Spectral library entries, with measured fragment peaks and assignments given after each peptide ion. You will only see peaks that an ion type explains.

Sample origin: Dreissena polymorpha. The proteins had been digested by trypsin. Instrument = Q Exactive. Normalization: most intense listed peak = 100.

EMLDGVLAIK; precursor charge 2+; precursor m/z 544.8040
84.045 6 E-H2O immonium
84.081 12 K-NH3 immonium
86.097 100 L/I immonium
102.055 10 a1
104.053 53 M immonium
129.102 16 y1-H2O
130.087 12 y1-NH3
147.113 23 y1
157.133 3 int(LA-CO)
185.129 5 int(LA)
201.123 6 int(LD-CO)
229.117 10 int(LD)
233.095 47 a2
242.185 2 y2-H2O
243.080 8 b2-H2O
260.197 17 y2
261.090 23 b2
270.181 8 int(GVL)
272.124 10 int(DGV)
284.197 2 int(VLA)
286.141 10 int(LDG)
331.235 16 y3
341.217 13 int(GVLA)
356.164 3 b3-H2O
385.208 10 int(LDGV)
444.317 17 y4
528.210 2 b5-H2O
600.408 23 y6
697.426 3 y7-H2O
715.442 59 y7
828.516 19 y8
Certainty: 0.99

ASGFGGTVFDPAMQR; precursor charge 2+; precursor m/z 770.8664
120.081 26 F immonium
141.066 4 b2-H2O
158.093 2 y1-NH3
159.076 6 b2
173.129 5 int(TV-CO)
175.119 16 y1
177.102 7 int(GF-CO)
198.087 13 b3-H2O
201.123 5 int(TV)
205.098 4 int(GF)
216.098 7 b3
262.120 3 int(GFG)
286.151 3 y2-NH3
303.177 6 y2
402.176 4 b5-H2O
434.219 2 y3
560.252 3 b7-H2O
585.282 5 y5-NH3
602.308 100 y5
659.313 4 b8-H2O
864.403 20 y7
963.476 13 y8
1064.522 6 y9
1121.538 9 y10
1160.561 3 y11-H2O
1161.544 3 y11-NH3
1178.562 19 y11
Certainty: 0.99

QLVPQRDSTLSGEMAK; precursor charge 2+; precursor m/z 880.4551
129.102 73 y1-H2O
130.086 35 y1-NH3
147.113 54 y1
197.128 21 int(VP)
200.140 11 y2-H2O
214.154 70 a2
218.151 58 y2
224.140 26 b2-H2O
242.150 100 b2
274.102 11 int(SGE)
324.193 10 b3-NH3
341.218 71 b3
349.190 30 y3
535.256 19 y5
622.286 35 y6
697.358 25 b13-H2O++
706.366 8 b13++
710.348 33 y13++
759.882 20 y14++
837.458 8 b7
871.454 46 p-H2O++
871.941 96 p-NH3++
1383.714 22 a13
1394.686 13 b13-NH3
1401.670 10 y13-H2O
1411.720 51 b13
1419.688 99 y13
1614.805 11 y15-NH3
Certainty: 0.99

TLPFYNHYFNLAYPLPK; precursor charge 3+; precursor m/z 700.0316
147.113 12 y1
187.144 100 a2
215.139 16 b2
217.134 19 int(PF-CO)
226.155 18 y2-H2O
228.135 7 int(NL)
244.165 93 y2
245.128 13 int(PF)
261.124 4 int(YP)
311.136 2 int(FY)
332.162 2 int(AYP)
357.250 2 y3
415.173 6 int(YNH)
454.302 32 y4
522.237 5 int(PFYN)
562.241 2 int(FYNH)
617.365 11 y5
659.292 16 int(PFYNH)
688.403 12 y6
801.482 6 y7
822.356 10 int(PFYNHY)
915.532 7 y8
942.469 5 y15++
1062.600 11 y9
1225.668 8 y10
1362.728 4 y11
Certainty: 0.99